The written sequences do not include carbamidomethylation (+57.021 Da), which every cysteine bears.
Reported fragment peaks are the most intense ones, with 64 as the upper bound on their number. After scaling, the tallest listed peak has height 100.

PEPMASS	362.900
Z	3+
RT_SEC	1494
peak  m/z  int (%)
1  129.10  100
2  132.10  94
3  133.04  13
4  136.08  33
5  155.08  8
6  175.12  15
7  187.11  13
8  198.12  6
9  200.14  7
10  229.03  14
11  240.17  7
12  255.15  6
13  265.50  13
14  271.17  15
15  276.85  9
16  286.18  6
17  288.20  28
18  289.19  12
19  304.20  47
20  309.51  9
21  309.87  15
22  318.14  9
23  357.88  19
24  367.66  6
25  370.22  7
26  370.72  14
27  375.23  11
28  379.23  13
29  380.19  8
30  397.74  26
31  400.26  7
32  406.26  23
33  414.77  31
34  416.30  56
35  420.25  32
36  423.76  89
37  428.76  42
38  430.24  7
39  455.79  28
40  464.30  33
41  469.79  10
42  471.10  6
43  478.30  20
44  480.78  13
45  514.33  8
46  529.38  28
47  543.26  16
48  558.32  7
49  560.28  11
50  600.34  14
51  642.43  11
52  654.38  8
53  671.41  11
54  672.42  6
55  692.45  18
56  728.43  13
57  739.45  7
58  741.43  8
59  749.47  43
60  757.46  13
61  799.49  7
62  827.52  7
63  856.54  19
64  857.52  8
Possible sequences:
#1 KKLGSKDVVI (confidence 99%)
Mods: none; Theoretical neutral mass: 1085.6808 Da; Explained intensity: 30%; Bond coverage: 6 of 9; Protein: Succinate--CoA ligase [ADP-forming] subunit beta, mitochondrial (SUCLA2, Q9P2R7); Residues: 88-97; Species: Homo sapiens; Neutral mass: 1085.678 Da; Order not shown by the fragments: L3-S5
Labelled peaks: 129.10 -> b(2)²⁺ | 132.10 -> y(1) | 428.76 -> b(8)²⁺ | 420.25 -> b(8)-NH3²⁺ | 478.30 -> b(9)²⁺ | 370.72 -> b(7)-NH3²⁺ | 757.46 -> b(7) | 379.23 -> b(7)²⁺ | 642.43 -> b(6) | 469.79 -> b(9)-NH3²⁺ | 514.33 -> b(5) | 240.17 -> b(2)-NH3 | 739.45 -> b(7)-H2O | 370.22 -> b(7)-H2O²⁺
Probably mixed in: KNPGYIKLR (3+), giving 175.12 -> y(1) | 288.20 -> y(2) | 416.30 -> y(3) | 529.38 -> y(4) | 560.28 -> b(5) | 692.45 -> y(5) | 749.47 -> y(6)

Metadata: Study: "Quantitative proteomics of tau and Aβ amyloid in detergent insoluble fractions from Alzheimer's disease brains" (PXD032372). The sample under study is from Homo sapiens. The sample: material: frontal cortex; clinical group: Alzheimer's disease. Digest: Lys-N. Fragmentation: HCD; instrument: Orbitrap Eclipse.